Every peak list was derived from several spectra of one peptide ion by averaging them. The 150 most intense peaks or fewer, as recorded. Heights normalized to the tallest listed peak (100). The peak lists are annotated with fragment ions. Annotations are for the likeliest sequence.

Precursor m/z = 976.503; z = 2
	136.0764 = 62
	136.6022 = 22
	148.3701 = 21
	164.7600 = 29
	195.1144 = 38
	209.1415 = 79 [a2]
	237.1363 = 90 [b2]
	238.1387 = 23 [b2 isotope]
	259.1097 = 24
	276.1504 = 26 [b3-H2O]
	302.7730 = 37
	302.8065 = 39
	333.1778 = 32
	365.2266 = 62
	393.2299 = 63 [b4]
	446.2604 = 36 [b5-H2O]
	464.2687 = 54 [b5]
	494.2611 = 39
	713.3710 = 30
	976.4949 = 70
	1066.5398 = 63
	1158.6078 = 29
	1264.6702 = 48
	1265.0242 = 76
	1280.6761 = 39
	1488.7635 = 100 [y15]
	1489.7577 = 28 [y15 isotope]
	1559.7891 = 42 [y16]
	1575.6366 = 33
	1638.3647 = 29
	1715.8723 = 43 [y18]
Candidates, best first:
1) HVGVAPADAAN[Deamidated]ALGSFINAR (50%)
2) HVGVAPADAANALGSFIN[Deamidated]AR (10%)
Too few site-determining ions to place the modification firmly.

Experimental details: Origin (species): Escherichia coli. The method of fragmentation was HCD.